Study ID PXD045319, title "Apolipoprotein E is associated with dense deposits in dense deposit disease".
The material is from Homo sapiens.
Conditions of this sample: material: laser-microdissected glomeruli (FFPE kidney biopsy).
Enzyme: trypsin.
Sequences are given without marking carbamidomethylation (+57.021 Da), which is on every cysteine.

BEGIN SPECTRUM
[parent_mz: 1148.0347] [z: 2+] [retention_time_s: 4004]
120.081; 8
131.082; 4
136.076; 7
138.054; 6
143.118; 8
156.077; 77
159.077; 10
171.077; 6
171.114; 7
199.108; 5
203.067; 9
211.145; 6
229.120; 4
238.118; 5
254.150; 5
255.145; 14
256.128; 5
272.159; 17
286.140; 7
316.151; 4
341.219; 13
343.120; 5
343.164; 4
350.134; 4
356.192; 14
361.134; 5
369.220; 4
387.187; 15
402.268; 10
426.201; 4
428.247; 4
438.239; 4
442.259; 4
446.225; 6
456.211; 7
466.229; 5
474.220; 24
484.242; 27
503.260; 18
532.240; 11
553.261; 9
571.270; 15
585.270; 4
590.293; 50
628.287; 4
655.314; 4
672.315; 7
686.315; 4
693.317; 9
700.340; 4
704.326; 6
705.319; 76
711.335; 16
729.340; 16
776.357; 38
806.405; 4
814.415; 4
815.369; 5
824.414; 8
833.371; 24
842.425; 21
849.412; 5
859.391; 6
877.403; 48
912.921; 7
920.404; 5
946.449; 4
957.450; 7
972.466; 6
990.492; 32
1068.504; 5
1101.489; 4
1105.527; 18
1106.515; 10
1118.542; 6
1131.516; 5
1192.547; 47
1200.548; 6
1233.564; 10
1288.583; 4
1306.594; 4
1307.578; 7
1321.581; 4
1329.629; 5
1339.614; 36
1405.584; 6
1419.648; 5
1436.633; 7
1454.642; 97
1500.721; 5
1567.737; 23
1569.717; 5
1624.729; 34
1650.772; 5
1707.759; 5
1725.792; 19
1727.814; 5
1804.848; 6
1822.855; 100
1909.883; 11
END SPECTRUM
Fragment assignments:
156.077 → y1+
255.145 → y2+
356.192 → y3+
503.260 → y4+
590.293 → y5+
704.326 → y6+
159.077 → b2+
272.159 → b3+
387.187 → b4+
474.220 → b5+
571.270 → b6+
672.315 → b7+
729.340 → b8+
842.425 → b9+
957.450 → b10+
1306.594 → b13+
1419.648 → b14+
686.315 → y6-H2O+
859.391 → y8-NH3+
972.466 → y9-NH3+
1436.633 → y13-NH3+
1804.848 → y17-NH3+
946.449 → y18-NH3++
254.150 → b3-H2O+
456.211 → b5-H2O+
553.261 → b6-H2O+
711.335 → b8-H2O+
824.414 → b9-H2O+
1288.583 → b13-H2O+
131.082 → a2+
446.225 → a5+
238.118 → PTG-H2O internal
256.128 → PTG internal
286.140 → GLD internal
316.151 → LDS internal
350.134 → DFS internal
484.242 → PTGID internal
120.081 → imm(F)
Sequences that fit:
1. TGLDSPTGIDFSDITANSFTVH - 0.90
Elemental formula: C100H151N25O37
Monoisotopic mass: 2294.0703 Da
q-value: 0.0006
Observed mass: 2294.055 Da
Termini: one end was not made by the enzyme